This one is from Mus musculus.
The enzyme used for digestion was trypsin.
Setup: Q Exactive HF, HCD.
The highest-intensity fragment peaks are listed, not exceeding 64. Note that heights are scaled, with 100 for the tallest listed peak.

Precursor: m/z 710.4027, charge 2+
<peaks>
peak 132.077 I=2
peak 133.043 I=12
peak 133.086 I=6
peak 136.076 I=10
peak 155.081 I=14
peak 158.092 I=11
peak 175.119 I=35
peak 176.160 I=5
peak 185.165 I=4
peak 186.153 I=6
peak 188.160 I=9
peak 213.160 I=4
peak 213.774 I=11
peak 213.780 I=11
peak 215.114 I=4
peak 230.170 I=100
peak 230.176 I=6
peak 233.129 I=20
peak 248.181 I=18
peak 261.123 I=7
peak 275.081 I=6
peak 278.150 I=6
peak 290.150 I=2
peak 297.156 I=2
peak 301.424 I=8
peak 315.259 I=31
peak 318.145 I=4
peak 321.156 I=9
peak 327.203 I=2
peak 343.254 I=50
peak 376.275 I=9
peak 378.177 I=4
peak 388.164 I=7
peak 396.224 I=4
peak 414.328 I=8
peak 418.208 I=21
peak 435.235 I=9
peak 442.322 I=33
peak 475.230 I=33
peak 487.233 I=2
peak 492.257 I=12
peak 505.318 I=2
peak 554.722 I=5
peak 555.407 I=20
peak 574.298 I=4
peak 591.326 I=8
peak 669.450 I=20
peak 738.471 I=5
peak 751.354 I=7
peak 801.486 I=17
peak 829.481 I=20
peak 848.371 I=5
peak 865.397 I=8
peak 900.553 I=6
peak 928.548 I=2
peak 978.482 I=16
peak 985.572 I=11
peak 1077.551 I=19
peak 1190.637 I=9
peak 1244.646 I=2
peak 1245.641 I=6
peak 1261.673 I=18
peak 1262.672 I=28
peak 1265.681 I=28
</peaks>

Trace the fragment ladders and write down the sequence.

The precursor sits at m/z 710.4027 with charge 2+, so the neutral mass is 1418.791 Da.

From a start of water plus a proton (19.018), the y ions read from the C-terminal end:
y1 175.119: +156.101 = R
y3 435.235: +260.116 = possibly L/I + M(+15.99), or P + Y (order not shown)
y4 492.257: +57.022 = G
y5 591.326: +99.069 = V
y6 751.354: +160.028 = C(+57.02)
y7 865.397: +114.043 = N
y8 978.482: +113.085 = L/I
y9 1077.551: +99.069 = V
Remaining mass between the last y ion and MH+: 342.25 = L/I with the terminal +229.16

Starting from a proton (1.007), the b series reads from the N-terminus:
b1 343.254: +342.247 = L/I with the terminal +229.16
b2 442.322: +99.068 = V
b3 555.407: +113.085 = L/I
b4 669.450: +114.043 = N
b5 829.481: +160.031 = C(+57.02)
b6 928.548: +99.067 = V
b7 985.572: +57.024 = G
Final b -> MH+ less water: 416.22 = a gap of unknown composition

Reading, N- to C-terminus: [TMT6plex]-LVLNC[Carbamidomethyl]VG[260.116 Da]R (unresolved stretches are given as masses). Mass does not tell L from I, so L stands for either.

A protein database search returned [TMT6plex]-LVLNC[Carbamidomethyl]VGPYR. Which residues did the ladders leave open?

PY accounts for the 260.116 gap (calc. 260.116).
The whole peptide comes to 1418.791 Da, against 1418.791 measured.

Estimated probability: 99%
Assignments:
175.119	y1
435.235	y3
492.257	y4
591.326	y5
751.354	y6
865.397	y7
978.482	y8
1077.551	y9
343.254	b1
442.322	b2
555.407	b3
669.450	b4
829.481	b5
928.548	b6
985.572	b7
158.092	y1-NH3
321.156	y2-NH3
418.208	y3-NH3
475.230	y4-NH3
574.298	y5-NH3
848.371	y7-NH3
315.259	a1
414.328	a2
801.486	a5
900.553	a6
155.081	int GP
185.165	int VL-CO
213.160	int VL
233.129	int PY-CO
261.123	int PY
275.081	int NC[Carbamidomethyl]
318.145	int GPY
327.203	int VLN
388.164	int LNC[Carbamidomethyl]
487.233	int VLNC[Carbamidomethyl]
133.043	imm(C(cam))
136.076	imm(Y)
230.170	whole tag